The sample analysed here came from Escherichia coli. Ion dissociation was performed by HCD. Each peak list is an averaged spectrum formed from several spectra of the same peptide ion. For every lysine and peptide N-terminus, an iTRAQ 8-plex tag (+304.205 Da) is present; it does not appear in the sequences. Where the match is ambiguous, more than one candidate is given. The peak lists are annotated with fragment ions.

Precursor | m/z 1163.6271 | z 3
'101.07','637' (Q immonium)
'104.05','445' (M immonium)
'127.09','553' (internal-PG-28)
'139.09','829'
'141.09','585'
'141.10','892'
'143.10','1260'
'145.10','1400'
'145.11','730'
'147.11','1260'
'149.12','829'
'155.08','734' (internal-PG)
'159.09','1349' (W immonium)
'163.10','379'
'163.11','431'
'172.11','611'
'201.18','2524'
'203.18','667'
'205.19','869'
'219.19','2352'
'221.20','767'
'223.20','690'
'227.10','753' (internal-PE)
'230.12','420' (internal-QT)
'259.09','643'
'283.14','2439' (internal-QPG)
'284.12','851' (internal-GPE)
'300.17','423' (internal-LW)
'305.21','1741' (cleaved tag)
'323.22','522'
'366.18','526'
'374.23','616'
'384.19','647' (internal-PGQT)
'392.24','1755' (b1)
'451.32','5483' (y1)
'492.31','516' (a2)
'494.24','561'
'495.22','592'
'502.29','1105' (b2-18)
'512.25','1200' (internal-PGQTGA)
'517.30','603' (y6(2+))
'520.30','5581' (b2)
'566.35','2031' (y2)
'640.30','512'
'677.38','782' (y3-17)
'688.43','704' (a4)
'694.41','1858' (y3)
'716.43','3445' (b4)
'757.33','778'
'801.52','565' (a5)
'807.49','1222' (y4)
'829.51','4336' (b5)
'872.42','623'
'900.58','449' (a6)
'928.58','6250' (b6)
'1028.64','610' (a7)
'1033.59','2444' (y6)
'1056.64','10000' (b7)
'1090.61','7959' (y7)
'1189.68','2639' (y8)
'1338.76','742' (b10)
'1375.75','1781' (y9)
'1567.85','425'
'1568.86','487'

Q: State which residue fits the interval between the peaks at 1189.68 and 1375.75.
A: Subtraction gives 186.07, which matches the residue mass of tryptophan (W) (186.08).

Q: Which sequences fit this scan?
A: SQPVLVQPGQTGAMNSTLWVGPEIQDK (prob. 99%)

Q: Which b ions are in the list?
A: b1, b2, b4, b5, b6, b7 and b10.